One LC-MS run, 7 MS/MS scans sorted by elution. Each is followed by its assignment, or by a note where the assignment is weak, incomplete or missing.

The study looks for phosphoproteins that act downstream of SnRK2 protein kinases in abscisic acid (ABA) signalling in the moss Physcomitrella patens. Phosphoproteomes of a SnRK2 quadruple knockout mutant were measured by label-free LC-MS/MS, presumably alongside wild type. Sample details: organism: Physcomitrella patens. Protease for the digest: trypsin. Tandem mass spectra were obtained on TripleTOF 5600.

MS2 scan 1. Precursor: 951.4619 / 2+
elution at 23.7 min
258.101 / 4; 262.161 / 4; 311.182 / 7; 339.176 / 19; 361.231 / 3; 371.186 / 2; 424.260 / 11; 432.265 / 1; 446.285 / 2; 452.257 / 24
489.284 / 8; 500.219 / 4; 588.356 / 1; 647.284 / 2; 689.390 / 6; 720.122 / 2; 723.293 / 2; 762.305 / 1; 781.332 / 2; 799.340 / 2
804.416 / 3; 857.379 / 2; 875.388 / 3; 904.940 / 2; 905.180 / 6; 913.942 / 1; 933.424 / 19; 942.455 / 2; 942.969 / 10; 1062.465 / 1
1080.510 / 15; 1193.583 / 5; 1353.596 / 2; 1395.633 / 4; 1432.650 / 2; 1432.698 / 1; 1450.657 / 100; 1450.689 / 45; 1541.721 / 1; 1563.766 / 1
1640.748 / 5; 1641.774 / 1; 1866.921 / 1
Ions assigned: no assignments
Proposed peptides: not identified
Precursor neutral mass: 1900.909 Da

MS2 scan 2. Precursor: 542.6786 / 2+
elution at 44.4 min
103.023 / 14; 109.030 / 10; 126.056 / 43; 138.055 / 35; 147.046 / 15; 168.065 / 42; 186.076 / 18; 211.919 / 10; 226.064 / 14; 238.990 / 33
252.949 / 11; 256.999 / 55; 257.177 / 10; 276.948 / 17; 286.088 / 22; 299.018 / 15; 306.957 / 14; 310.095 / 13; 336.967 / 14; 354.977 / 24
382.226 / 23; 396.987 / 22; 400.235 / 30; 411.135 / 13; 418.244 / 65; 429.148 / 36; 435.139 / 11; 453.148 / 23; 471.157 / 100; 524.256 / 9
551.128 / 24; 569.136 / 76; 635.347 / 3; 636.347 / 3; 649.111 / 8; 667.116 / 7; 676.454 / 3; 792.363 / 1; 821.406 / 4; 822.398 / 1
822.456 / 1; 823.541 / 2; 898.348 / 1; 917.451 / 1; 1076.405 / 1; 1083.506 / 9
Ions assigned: no assignments
Proposed peptides: unknown
Precursor neutral mass: 1083.343 Da

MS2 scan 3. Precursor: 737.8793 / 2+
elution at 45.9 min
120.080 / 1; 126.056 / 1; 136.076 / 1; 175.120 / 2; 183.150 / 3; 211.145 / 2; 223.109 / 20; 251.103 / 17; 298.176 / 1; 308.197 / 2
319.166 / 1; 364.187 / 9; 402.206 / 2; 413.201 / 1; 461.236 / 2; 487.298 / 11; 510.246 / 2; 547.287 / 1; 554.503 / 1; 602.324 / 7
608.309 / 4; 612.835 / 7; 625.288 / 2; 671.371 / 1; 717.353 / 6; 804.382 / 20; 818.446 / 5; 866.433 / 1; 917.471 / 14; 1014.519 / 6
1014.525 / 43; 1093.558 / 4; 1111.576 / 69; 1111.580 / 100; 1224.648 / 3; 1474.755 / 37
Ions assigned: no assignments
Proposed peptides: no peptide assigned
Precursor neutral mass: 1473.744 Da

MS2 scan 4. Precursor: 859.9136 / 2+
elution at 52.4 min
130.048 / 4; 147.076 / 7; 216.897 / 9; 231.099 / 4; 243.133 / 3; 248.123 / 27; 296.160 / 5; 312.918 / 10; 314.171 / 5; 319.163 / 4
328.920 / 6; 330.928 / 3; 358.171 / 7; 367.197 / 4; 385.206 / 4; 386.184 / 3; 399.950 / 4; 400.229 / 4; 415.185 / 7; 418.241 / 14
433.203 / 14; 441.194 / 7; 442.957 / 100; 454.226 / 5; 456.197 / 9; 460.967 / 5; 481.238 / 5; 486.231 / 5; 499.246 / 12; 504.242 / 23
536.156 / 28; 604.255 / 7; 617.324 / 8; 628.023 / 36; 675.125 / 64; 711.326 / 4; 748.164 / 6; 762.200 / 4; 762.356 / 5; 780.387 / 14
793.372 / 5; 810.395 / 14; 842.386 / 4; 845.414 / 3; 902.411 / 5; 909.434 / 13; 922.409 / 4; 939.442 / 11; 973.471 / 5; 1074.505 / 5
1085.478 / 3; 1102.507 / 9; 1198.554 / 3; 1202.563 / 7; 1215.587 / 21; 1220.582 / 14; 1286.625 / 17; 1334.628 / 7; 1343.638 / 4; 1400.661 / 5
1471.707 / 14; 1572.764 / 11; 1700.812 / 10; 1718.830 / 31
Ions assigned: no assignments
Proposed peptides: no confident match
Precursor neutral mass: 1717.813 Da

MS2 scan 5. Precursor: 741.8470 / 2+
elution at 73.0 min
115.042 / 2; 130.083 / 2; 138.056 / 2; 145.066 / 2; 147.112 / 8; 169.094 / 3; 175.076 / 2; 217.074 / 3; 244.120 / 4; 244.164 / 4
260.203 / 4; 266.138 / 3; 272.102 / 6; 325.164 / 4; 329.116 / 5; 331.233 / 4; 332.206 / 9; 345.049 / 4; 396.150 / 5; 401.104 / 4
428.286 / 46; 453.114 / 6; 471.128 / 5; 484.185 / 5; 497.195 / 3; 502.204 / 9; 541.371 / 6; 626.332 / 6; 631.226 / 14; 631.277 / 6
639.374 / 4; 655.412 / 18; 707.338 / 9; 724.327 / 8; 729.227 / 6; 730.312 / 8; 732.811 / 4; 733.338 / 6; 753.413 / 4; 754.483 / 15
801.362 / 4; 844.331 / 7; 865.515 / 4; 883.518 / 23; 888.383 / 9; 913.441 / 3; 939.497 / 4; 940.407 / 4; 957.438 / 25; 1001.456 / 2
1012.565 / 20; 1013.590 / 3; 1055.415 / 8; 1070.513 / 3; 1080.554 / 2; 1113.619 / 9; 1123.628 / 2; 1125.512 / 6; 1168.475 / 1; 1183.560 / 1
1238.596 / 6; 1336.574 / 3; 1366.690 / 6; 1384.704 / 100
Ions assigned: y1 (147.112), y3 (331.233), y4 (428.286), y5 (541.371), b8 (1055.415), b11 (1336.574), b8-H3PO4 (957.438), b11-H3PO4 (1238.596), precursor-NH3(2+) (733.338)
Proposed peptides:
1. DS[Phospho]S[Phospho]HRAKLPLAK (confidence 55%)
Precursor neutral mass: 1481.679 Da

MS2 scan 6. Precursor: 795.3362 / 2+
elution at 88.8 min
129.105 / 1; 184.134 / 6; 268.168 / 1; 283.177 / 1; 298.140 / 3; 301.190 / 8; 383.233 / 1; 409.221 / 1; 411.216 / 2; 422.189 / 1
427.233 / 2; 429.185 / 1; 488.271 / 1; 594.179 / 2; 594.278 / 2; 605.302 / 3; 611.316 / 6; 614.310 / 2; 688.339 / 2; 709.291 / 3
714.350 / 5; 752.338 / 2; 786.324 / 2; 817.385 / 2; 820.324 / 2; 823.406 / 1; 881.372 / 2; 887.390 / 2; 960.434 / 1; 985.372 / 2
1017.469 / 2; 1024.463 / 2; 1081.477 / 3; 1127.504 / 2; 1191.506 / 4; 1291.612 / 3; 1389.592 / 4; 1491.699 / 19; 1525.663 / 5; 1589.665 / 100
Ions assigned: y3 (301.190), y7 (709.291), y9 (985.372), y13 (1389.592), b3 (298.140), b4 (411.216), b6 (605.302), b7 (752.338), b8 (881.372), y3-H2O (283.177), y5-H3PO4 (427.233), y7-H3PO4 (611.316), y8-H2O (820.324), y9-H3PO4 (887.390), y10-H3PO4 (1024.463), y11-H3PO4 (1081.477), y13-H3PO4 (1291.612), b7-CH4SO (688.339), b8-CH4SO (817.385), b9-H2O (960.434), b12-H3PO4 (1191.506), precursor-H2O(2+) (786.324), precursor (1589.665)
Proposed peptides:
1. [Acetyl]-SAPLGHM[Oxidation]EPSGS[Phospho]PGK (confidence 95%)
Modifications: acetylation on the N-terminus, oxidation on M7 and phosphorylation on S12 | Calculated monoisotopic mass: 1588.6593 Da | Cleavages seen: 7 of 14 | Precursor neutral mass: 1588.658 Da

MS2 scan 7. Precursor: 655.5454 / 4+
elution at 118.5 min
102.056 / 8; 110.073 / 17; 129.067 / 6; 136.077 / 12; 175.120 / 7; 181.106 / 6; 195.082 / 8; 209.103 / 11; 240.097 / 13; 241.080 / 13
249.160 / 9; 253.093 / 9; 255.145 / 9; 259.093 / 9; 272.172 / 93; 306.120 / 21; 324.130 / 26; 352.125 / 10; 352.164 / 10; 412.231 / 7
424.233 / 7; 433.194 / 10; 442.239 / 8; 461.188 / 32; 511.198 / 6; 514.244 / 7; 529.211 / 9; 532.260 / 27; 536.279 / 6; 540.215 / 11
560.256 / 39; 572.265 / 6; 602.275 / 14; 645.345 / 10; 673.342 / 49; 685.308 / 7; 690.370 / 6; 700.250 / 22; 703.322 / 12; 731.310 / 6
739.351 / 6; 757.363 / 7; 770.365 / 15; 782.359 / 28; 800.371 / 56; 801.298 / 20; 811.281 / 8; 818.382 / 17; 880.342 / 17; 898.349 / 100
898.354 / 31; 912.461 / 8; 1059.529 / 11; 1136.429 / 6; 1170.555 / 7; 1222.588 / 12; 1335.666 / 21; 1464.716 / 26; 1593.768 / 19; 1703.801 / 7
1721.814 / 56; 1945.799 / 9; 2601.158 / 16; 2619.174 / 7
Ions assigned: y1 (175.120), y2 (272.172), y4 (540.215), y5 (700.250), y6 (801.298), y7 (898.349), b2 (209.103), b3 (324.130), b4 (461.188), b5 (560.256), b6 (673.342), b9 (1059.529), b10 (1222.588), b11 (1335.666), b12 (1464.716), b13 (1593.768), b14 (1721.814), y2-NH3 (255.145), y4-H3PO4 (442.239), y5-H3PO4 (602.275), y6-H3PO4 (703.322), y6-H3PO4(2+) (352.164), y7-H3PO4 (800.371), y7-H2O (880.342), b3-H2O (306.120), b8-H2O (912.461), b14-H2O (1703.801), a2 (181.106), a4 (433.194), a5 (532.260), a6 (645.345), int. DH (253.093), int. EE (259.093), E immonium (102.056), H immonium (110.073), Y immonium (136.077)
Proposed peptides:
1. HADHVLKEEYLEEQPTC[Carbamidomethyl]ST[Phospho]PR (confidence 80%)
2. HADHVLKEEYLEEQPTC[Carbamidomethyl]S[Phospho]TPR (confidence 15%)
Same sequence; the site is what is uncertain.
Precursor neutral mass: 2618.152 Da